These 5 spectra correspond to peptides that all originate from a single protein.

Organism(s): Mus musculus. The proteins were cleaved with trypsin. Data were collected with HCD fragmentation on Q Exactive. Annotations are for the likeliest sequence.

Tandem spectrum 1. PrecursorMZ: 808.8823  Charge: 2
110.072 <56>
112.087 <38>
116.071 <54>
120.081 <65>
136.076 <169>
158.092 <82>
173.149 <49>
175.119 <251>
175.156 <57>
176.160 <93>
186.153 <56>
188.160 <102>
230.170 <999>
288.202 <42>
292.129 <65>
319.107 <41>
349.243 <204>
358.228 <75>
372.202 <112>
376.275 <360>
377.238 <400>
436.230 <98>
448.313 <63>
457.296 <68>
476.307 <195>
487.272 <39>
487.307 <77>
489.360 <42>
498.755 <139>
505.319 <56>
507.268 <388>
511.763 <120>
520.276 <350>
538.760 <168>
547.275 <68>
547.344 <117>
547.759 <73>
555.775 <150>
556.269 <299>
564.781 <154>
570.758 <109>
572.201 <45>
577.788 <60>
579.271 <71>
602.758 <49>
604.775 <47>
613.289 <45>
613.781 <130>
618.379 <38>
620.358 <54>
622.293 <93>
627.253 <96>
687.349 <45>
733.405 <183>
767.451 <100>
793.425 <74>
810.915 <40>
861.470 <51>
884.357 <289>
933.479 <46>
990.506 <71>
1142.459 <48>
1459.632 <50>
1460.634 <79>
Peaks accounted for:
| m/z | ion |
|---|---|
| 175.119 | y1 +R |
| 627.253 | y4 +YQ(+0.98)C(+57.02) |
| 884.357 | y7 +AGE |
| 377.238 | b1 +(+229.16)-F |
| 476.307 | b2 +V |
| 547.344 | b3 +A |
| 618.379 | b4 +A |
| 733.405 | b5 +D |
| 861.470 | b7 +AG |
| 990.506 | b8 +E |
| 158.092 | y1-NH3 |
| 349.243 | a1 |
| 448.313 | a2 |
| 112.087 | immonium R-NH3 |
| 120.081 | immonium F |
| 136.076 | immonium Y |
| 230.170 | intact tag |
Best match: (+229.16)-FVAADAGEYQ(+0.98)C(+57.02)R
Reliability: high

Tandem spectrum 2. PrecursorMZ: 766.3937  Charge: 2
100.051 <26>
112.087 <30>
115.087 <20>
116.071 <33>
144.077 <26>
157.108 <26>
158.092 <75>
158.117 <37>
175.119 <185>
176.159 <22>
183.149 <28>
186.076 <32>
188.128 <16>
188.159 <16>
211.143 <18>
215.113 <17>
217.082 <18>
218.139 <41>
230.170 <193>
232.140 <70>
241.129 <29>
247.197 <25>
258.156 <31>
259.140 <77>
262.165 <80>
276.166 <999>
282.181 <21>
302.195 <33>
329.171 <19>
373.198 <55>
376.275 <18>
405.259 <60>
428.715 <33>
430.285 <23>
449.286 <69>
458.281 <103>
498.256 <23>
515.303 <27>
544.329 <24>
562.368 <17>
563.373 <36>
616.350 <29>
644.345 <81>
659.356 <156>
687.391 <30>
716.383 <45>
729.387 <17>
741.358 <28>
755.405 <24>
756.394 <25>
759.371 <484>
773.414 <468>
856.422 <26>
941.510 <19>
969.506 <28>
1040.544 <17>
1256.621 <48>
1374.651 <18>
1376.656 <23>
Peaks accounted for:
| m/z | ion |
|---|---|
| 175.119 | y1 +R |
| 276.166 | y2 +T |
| 773.414 | y7 |
| 458.281 | b1 +(+229.16)-K(+100.02) |
| 515.303 | b2 +G |
| 644.345 | b3 +E |
| 759.371 | b4 +D |
| 856.422 | b5 +P |
| 428.715 | b5(2+) |
| 969.506 | b6 +L |
| 1040.544 | b7 +A |
| 1256.621 | b9 +TD |
| 157.108 | y1-H2O |
| 158.092 | y1-NH3 |
| 258.156 | y2-H2O |
| 259.140 | y2-NH3 |
| 755.405 | y7-H2O |
| 756.394 | y7-NH3 |
| 741.358 | b4-H2O |
| 430.285 | a1 |
| 616.350 | a3 |
| 941.510 | a6 |
| 183.149 | int PL-CO |
| 211.143 | int PL |
| 217.082 | int TD |
| 282.181 | int PLA |
| 498.256 | int PLATD |
| 112.087 | immonium R-NH3 |
| 230.170 | intact tag |
Best match: (+229.16)-K(+100.02)GEDPLATDTR
Reliability: fairly high

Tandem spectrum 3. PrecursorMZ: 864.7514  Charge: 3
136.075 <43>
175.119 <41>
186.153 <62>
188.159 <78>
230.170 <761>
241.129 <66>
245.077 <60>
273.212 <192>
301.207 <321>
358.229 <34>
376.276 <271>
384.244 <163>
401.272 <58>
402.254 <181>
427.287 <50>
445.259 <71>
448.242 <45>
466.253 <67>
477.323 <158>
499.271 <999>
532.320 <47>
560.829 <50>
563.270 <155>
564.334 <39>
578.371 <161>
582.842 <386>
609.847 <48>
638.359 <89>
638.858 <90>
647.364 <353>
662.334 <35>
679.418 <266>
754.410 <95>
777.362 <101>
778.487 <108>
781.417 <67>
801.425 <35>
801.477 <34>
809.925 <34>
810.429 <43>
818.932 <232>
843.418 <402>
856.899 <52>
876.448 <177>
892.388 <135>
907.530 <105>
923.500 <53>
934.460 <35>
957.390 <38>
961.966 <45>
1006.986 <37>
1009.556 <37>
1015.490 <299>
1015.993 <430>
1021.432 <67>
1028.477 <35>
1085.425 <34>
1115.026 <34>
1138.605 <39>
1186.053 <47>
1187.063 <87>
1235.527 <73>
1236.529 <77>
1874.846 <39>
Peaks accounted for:
| m/z | ion |
|---|---|
| 376.276 | y1 +K(+229.16) |
| 477.323 | y2 +T |
| 578.371 | y3 +T |
| 679.418 | y4 +T |
| 778.487 | y5 +V |
| 907.530 | y6 +E |
| 532.320 | y7(2+) +R |
| 582.842 | y8(2+) +T |
| 647.364 | y9(2+) +E |
| 754.410 | y11(2+) +VD |
| 818.932 | y12(2+) +E |
| 876.448 | y13(2+) +D |
| 1015.490 | y15(2+) +YD |
| 301.207 | b1 +(+229.16)-A |
| 448.242 | b2 +M(+15.99) |
| 563.270 | b3 +N(+0.98) |
| 1085.425 | b7 |
| 445.259 | y6-H2O(2+) |
| 638.359 | y9-H2O(2+) |
| 809.925 | y12-H2O(2+) |
| 1006.986 | y15-NH3(2+) |
| 384.244 | b2-CH4SO |
| 499.271 | b3-CH4SO |
| 662.334 | b4-CH4SO |
| 777.362 | b5-CH4SO |
| 892.388 | b6-CH4SO |
| 1021.432 | b7-CH4SO |
| 1235.527 | b9-CH4SO |
| 273.212 | a1 |
| 843.418 | precursor-CH4SO(3+) |
| 245.077 | int DE |
| 136.075 | immonium Y |
| 230.170 | intact tag |
| 638.858 | y9-H2O(2+) 13C |
| 810.429 | y12-H2O(2+) 13C |
| 1015.993 | y15(2+) 13C |
| 1236.529 | b9-CH4SO 13C |
Best match: (+229.16)-AM(+15.99)N(+0.98)YDDEVDETREVTTTK(+229.16)
Reliability: high

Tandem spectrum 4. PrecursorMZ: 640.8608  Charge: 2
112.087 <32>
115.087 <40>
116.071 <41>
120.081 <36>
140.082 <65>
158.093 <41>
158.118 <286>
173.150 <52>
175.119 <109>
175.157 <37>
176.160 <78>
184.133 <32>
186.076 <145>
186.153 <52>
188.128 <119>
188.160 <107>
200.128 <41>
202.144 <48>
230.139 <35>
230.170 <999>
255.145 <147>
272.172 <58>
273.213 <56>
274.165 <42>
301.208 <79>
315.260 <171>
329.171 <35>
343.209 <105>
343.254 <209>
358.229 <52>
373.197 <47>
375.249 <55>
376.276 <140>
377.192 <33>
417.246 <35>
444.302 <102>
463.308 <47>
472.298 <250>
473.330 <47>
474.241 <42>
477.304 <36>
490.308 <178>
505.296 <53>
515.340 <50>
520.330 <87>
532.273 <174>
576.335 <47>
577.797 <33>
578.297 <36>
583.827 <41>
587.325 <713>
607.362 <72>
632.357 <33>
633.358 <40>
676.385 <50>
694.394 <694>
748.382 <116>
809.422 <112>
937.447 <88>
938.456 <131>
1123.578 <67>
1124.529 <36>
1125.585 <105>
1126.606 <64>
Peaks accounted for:
| m/z | ion |
|---|---|
| 376.276 | y1 +K(+229.16) |
| 463.308 | y2 +S |
| 520.330 | y3 +G |
| 607.362 | y4 +S |
| 694.394 | y5 +S |
| 809.422 | y6 +N(+0.98) |
| 938.456 | y7 +E |
| 343.254 | b1 +(+229.16)-L |
| 472.298 | b2 +E |
| 587.325 | b3 +N(+0.98) |
| 676.385 | y5-H2O |
| 315.260 | a1 |
| 444.302 | a2 |
| 230.170 | intact tag |
Best match: (+229.16)-LEN(+0.98)SSGSK(+229.16)
Reliability: high

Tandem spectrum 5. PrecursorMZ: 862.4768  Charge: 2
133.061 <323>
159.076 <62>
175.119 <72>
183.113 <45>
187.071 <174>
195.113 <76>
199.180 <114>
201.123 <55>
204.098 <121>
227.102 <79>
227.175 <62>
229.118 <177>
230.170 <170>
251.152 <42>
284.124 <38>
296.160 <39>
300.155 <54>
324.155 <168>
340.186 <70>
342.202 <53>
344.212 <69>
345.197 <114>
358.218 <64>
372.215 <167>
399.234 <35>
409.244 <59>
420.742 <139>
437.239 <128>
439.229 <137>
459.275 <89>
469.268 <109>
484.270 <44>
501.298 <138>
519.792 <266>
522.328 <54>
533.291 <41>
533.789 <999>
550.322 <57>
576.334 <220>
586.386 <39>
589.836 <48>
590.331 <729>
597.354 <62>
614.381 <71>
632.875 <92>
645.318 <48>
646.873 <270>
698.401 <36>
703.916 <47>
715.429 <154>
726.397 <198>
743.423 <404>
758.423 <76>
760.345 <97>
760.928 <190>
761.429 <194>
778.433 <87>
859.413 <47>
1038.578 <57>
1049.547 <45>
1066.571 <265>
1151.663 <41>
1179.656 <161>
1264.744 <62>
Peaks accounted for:
| m/z | ion |
|---|---|
| 133.061 | y1 +N |
| 204.098 | y2 +A |
| 345.197 | b1 +(+229.16)-D |
| 501.298 | b2 +R |
| 614.381 | b3 +L |
| 743.423 | b4 +E |
| 469.268 | b6(2+) +PP |
| 1066.571 | b7 +E |
| 533.789 | b7(2+) |
| 1179.656 | b8 +L |
| 590.331 | b8(2+) |
| 646.873 | b9(2+) +I |
| 760.928 | b11(2+) +LD |
| 187.071 | y2-NH3 |
| 484.270 | b2-NH3 |
| 597.354 | b3-NH3 |
| 726.397 | b4-NH3 |
| 1049.547 | b7-NH3 |
| 586.386 | a3 |
| 715.429 | a4 |
| 1038.578 | a7 |
| 1151.663 | a8 |
| 195.113 | int PP |
| 199.180 | int LI-CO |
| 201.123 | int LD-CO |
| 227.102 | int EP |
| 227.175 | int LI |
| 229.118 | int LD |
| 300.155 | int LDA |
| 324.155 | int EPP |
| 340.186 | int LEP |
| 342.202 | int ILD |
| 399.234 | int RLE |
| 437.239 | int LEPP |
| 550.322 | int PPELI |
| 230.170 | intact tag |
| 761.429 | b11(2+) 13C |
Best match: (+229.16)-DRLEPPELILDAN
Reliability: high

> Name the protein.
Titin (Ttn, A2ASS6).